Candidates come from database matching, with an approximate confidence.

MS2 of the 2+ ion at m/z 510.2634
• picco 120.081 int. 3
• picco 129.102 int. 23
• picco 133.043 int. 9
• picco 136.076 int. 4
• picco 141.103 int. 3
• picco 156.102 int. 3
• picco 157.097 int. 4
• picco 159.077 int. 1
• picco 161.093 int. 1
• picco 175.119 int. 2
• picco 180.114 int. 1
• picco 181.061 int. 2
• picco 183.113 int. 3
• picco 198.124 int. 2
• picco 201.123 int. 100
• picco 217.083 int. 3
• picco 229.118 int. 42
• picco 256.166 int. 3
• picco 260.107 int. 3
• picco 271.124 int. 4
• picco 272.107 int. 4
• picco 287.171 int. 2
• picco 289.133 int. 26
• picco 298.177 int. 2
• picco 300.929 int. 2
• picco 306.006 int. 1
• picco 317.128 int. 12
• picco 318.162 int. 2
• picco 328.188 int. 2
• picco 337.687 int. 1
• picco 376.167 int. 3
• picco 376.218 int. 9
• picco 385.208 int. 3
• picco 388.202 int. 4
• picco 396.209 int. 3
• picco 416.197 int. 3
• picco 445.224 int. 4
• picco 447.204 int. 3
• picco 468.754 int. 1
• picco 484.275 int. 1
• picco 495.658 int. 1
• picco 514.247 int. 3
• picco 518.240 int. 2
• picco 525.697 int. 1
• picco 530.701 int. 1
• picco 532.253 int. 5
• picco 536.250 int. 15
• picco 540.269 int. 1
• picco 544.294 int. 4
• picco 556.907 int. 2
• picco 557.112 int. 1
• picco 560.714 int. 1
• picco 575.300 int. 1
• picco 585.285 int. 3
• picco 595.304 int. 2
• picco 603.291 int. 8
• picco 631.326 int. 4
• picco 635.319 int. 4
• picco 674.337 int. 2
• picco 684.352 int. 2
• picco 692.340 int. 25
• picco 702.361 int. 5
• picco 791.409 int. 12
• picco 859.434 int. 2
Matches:
#1 DIVGVC[Carbamidomethyl]KSAA	99%
Elemental formula: C42H74N12O15S
Calculated mass: 1018.5117 Da
Mass error: +0.5 ppm
Matched intensity: 79%
Bond coverage: 6 of 9
From protein: Replication protein A subunit (LOC113498438, A0A7E5W1Q7)
Residues: 303-312
Taxon: Trichoplusia ni
Measured neutral mass: 1018.512 Da
Stretches of unproven order: D1-I2, K7-S8
Annotated peaks: {"161.093": "y2", "376.218": "y4", "536.250": "y5", "635.319": "y6", "318.162": "y6^2", "692.340": "y7", "791.409": "y8", "396.209": "y8^2", "229.118": "b2", "328.188": "b3", "385.208": "b4", "484.275": "b5", "859.434": "b8", "518.240": "y5-H2O", "674.337": "y7-H2O", "201.123": "a2", "129.102": "internal VG-CO", "157.097": "internal VG", "159.077": "internal SA", "256.166": "internal VGV", "260.107": "internal VC[Carbamidomethyl]", "287.171": "internal KSA", "289.133": "internal C[Carbamidomethyl]K", "317.128": "internal GVC[Carbamidomethyl]", "376.167": "internal C[Carbamidomethyl]KS", "388.202": "internal VC[Carbamidomethyl]K", "416.197": "internal VGVC[Carbamidomethyl]", "445.224": "internal GVC[Carbamidomethyl]K", "447.204": "internal C[Carbamidomethyl]KSA", "133.043": "imm. C(cam)"}

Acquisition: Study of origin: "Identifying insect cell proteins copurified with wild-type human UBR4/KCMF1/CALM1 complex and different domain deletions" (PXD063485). Biological source: Trichoplusia ni. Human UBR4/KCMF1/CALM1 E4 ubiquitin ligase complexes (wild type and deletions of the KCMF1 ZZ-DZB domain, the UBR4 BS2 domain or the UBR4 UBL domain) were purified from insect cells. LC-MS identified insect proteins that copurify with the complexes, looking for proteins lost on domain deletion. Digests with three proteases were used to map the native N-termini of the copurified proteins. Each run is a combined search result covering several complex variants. Sample details: strain: High Five cells; material: purified recombinant human UBR4/KCMF1/CALM1 complex with copurified insect proteins; extract: HisTrap affinity and size-exclusion purification. Digest: Asp-N. The instrument was Orbitrap Exploris 480, and the fragmentation method was HCD.